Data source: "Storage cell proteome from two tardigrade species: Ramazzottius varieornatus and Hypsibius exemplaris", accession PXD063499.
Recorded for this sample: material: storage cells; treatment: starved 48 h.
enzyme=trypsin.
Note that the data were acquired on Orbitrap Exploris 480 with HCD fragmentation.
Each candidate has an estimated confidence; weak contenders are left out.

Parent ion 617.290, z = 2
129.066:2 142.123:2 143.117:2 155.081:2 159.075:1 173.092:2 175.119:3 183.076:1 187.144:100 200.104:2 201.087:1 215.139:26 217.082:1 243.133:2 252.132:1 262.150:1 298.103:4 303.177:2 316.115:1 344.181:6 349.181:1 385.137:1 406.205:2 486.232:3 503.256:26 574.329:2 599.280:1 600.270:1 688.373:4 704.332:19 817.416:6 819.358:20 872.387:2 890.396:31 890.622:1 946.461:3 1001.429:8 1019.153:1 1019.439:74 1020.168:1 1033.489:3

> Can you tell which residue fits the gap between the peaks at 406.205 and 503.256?
The gap is 97.051, which matches proline (P), residue mass 97.053.

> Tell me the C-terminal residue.
R, arginine.

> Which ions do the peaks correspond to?
int PG at 155.081 | int EA-CO at 173.092 | y1 at 175.119 | int EA-H2O at 183.076 | a2 at 187.144 | int EA at 201.087 | b2 at 215.139 | int IE at 243.133 | y2 at 262.150 | int EAD-H2O at 298.103 | int EAD at 316.115 | b3 at 344.181 | y3 at 349.181 | y4 at 406.205 | y5-NH3 at 486.232 | y5 at 503.256 | y6-NH3 at 600.270 | y7 at 704.332 | y8 at 819.358 | y9-H2O at 872.387 | y9 at 890.396 | y10-H2O at 1001.429 | y10 at 1019.439

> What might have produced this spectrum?
TIEADSNPGSSR (0.99)